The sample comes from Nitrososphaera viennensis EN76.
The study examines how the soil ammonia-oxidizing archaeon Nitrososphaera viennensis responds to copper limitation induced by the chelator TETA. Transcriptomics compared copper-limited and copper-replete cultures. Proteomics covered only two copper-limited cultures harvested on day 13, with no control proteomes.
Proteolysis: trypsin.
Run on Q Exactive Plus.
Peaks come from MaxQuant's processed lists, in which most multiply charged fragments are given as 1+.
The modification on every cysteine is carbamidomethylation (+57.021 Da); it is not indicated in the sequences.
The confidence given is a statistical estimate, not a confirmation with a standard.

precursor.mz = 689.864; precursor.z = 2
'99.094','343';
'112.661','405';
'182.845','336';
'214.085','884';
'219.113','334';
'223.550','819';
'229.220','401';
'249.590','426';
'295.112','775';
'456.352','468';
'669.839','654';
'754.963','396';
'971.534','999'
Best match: FM[Oxidation]LPNLVEMLR - 60%
Assignments: 971.534 [y8+], 295.112 [b2+]